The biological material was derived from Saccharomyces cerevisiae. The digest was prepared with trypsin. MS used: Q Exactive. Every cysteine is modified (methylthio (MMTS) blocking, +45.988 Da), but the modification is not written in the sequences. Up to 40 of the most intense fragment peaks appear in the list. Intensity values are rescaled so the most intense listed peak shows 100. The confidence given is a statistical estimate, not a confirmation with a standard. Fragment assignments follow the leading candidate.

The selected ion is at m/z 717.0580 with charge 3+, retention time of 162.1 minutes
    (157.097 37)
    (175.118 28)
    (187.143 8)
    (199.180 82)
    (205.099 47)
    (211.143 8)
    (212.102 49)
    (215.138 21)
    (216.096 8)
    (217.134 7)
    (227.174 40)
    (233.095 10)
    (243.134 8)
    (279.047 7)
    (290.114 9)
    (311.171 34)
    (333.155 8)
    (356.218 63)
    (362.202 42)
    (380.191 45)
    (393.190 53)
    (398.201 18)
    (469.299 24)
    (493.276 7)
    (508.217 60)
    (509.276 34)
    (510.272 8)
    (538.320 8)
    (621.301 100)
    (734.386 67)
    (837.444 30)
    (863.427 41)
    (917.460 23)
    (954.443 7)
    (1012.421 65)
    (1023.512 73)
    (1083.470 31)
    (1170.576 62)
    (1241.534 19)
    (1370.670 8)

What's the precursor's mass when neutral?
It is 2148.152 Da, since (m/z − 1.00728) × 3 gives that value.

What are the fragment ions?
199.180 a2, 227.174 b2, 311.171 internal PNV, 356.218 b3, 362.202 y3, 398.201 internal PNVS, 469.299 b4, 509.276 y4, 837.444 y7, 1023.512 y9, 1170.576 y10, 1370.670 y12

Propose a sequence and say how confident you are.
IIEIPNVSIFGETNLFSQK
P(correct): 99%

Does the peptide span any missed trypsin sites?
Zero.